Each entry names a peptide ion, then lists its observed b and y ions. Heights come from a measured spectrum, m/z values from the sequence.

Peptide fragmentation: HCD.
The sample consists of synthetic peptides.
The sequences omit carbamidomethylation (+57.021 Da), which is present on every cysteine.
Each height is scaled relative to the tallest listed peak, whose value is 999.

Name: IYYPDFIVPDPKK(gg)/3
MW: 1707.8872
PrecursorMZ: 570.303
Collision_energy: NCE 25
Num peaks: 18
243.655 20 y3^2+
261.156 50 y1
277.155 140 b2
349.695 470 y5^2+
389.251 10 y2
399.229 90 y6^2+
440.218 30 b3
486.303 519 y3
601.330 50 y4
635.346 50 y10^2+
652.298 20 b5
698.383 999 y5
716.877 90 y11^2+
797.452 110 y6
799.366 380 b6
912.450 330 b7
1011.519 60 b8
1172.631 20 y9

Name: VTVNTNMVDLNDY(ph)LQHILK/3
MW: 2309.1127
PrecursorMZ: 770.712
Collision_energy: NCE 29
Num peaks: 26
147.113 180 y1
201.123 999 b2
260.197 260 y2
373.281 90 y3
497.760 60 y7^2+
510.340 190 y4
555.273 60 y8^2+
612.295 200 y9^2+
638.398 160 y5
668.837 190 y10^2+
726.350 480 y11^2+
751.482 190 y6
760.366 80 b7
775.884 300 y12^2+
841.405 430 y13^2+
898.426 420 y14^2+
948.950 420 y15^2+
994.512 200 y7
1005.971 809 y16^2+
1055.506 519 y17^2+
1106.029 170 y18^2+
1109.539 290 y8
1223.582 480 y9
1336.666 320 y10
1451.693 490 y11
1550.761 180 y12

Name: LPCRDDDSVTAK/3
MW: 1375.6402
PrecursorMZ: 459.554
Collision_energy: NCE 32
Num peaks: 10
147.113 220 y1
218.150 170 y2
319.198 180 y3
418.266 30 y4
503.744 30 y9^2+
505.298 80 y5
583.759 300 y10^2+
620.325 30 y6
632.285 999 y11^2+
959.389 30 b8

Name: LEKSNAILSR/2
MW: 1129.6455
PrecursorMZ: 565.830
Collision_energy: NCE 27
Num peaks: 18
175.119 30 y1
243.134 150 b2
262.151 50 y2
371.229 40 b3
375.235 90 y3
444.767 999 y8^2+
458.261 60 b4
488.319 80 y4
509.288 250 y9^2+
559.356 100 y5
572.304 20 b5
643.341 30 b6
673.399 160 y6
756.425 40 b7
760.431 599 y7
869.509 20 b8
888.526 280 y8
1017.569 30 y9

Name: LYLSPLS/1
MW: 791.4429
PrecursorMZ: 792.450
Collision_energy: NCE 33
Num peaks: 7
219.134 100 y2
277.155 659 b2
316.187 999 y3
390.239 200 b3
403.219 280 y4
477.271 120 b4
574.324 50 b5

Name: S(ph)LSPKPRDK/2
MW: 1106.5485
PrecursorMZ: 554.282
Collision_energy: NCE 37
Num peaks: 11
147.113 220 y1
262.140 40 y2
281.090 110 b2
322.198 70 y5^2+
368.122 60 b3
370.724 380 y6^2+
414.240 400 y7^2+
515.294 799 y4
643.389 130 y5
740.441 999 y6
827.473 190 y7

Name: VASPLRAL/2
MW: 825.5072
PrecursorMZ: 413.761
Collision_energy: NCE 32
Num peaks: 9
171.113 639 b2
258.145 80 b3
285.192 589 y5^2+
328.708 80 y6^2+
359.240 509 y3
472.324 599 y4
569.377 899 y5
656.409 999 y6
727.446 609 y7